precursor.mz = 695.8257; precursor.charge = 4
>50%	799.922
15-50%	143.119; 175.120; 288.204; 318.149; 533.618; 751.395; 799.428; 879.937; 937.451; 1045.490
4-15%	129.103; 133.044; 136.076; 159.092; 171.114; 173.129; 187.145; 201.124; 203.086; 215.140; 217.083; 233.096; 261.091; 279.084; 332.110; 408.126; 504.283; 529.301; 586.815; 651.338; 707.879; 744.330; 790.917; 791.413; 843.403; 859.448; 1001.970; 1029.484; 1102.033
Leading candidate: GLM[+15.9949]MELSEDC[+57.0215]PSIQ[+0.9840]DRFHLSEIR
Assignment confidence: 90%
Alternative assignments: GLMM[+15.9949]ELSEDC[+57.0215]PSIQ[+0.9840]DRFHLSEIR (10%)
The doubt is over which residue is modified.
Formula: C116H186N32O41S3
Calculated mass: 2779.2615 Da
Backbone bonds with an ion: 16 of 22
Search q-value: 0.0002
Protein: Gamma-crystallin C (CRYGC, P07315)
Protein positions: 100-122
Taxon: Homo sapiens
Measured neutral mass: 2779.274 Da
Annotation under the best match:
* 133.044 = immonium C(cam)
* 143.119 = a2
* 171.114 = b2
* 173.129 = int(LS-CO)
* 175.120 = y1
* 201.124 = int(LS)
* 217.083 = int(SE)
* 233.096 = int(ME-CO)
* 261.091 = int(ME)
* 279.084 = int(M[+15.9949]M)
* 288.204 = y2
* 318.149 = b3
* 332.110 = int(SED)
* 408.126 = int(M[+15.9949]ME)
* 504.283 = y4
* 529.301 = y8++
* 533.618 = y13+++
* 586.815 = y9++
* 651.338 = y10++
* 707.879 = y11++
* 751.395 = y12++
* 790.917 = y13-H2O++
* 791.413 = y13-NH3++
* 799.922 = y13++
* 879.937 = y14++
* 937.451 = y15++
* 1001.970 = y16++
* 1045.490 = y17++
* 1102.033 = y18++

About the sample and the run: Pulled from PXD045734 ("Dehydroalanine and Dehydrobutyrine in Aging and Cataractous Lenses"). Organism: Homo sapiens. The sample: material: lens fiber cells; extract: urea-insoluble fraction; lens region: inner nucleus. Proteolysis: trypsin. Mass spectrometer: Q Exactive. Fragmentation method: HCD.